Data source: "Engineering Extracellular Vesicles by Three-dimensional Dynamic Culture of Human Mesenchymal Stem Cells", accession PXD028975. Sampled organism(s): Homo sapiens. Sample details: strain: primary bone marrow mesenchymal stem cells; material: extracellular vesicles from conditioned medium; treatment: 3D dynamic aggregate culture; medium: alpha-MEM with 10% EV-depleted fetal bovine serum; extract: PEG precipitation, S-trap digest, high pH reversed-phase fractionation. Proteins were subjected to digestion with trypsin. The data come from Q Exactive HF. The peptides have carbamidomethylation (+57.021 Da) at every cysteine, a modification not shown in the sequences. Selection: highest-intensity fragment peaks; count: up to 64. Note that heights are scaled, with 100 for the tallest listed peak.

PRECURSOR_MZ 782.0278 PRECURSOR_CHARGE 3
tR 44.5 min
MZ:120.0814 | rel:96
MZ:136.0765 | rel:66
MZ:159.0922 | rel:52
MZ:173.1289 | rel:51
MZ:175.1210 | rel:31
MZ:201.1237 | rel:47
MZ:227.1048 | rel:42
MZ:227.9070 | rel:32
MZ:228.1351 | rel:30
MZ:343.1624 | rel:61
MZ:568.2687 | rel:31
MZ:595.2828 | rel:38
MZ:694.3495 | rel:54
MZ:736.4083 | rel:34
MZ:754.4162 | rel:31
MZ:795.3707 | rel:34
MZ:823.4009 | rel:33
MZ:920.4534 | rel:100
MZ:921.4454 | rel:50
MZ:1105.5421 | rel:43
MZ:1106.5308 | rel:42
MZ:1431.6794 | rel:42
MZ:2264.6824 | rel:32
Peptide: DDFNGNLHPDLWPEVYGAER
Probability correct: 90%
Competing matches: none
Modified residues: none
Elemental formula: C105H146N28O34
Theoretical neutral mass: 2343.0556 Da
Mass error: +2.5 ppm
Bond coverage: 7 of 19
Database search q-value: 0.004
Annotation: 175.1210 is y1+, 595.2828 is y5+, 694.3495 is y6+, 823.4009 is y7+, 920.4534 is y8+, 1106.5308 is y9+, 1431.6794 is y12+, 227.1048 is int(PE), 228.1351 is int(NL), 120.0814 is immonium F, 136.0765 is immonium Y, 159.0922 is immonium W